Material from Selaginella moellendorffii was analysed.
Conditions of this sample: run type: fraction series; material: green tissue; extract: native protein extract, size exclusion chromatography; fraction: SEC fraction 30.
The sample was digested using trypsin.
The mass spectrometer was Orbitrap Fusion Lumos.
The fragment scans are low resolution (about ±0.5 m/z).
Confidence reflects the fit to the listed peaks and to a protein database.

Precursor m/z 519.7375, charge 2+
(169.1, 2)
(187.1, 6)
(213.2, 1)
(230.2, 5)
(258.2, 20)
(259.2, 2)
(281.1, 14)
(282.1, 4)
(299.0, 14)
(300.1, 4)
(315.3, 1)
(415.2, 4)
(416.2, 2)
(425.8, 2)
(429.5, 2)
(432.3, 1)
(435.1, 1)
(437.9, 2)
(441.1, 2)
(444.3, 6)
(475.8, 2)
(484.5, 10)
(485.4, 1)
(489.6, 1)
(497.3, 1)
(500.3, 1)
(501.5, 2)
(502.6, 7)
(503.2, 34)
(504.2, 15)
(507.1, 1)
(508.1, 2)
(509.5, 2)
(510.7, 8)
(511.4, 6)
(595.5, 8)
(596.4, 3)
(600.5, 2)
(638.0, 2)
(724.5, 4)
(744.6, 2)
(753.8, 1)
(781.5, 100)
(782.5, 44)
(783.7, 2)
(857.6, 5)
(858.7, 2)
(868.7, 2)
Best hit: AWGEYHIY
ID confidence: very high, 99%
PTMs: none; Mass error: -0.2 ppm; Cleavages seen: 5 of 7
Annotated peaks: 230.2: a2+ | 258.2: b2+ | 444.3: b4+ | 484.5: y7++ | 510.7: prec-H2O++ | 595.5: y4+ | 596.4: y4+ isotope | 724.5: y5+ | 781.5: y6+ | 782.5: y6+ isotope | 857.6: b7+ | 858.7: b7+ isotope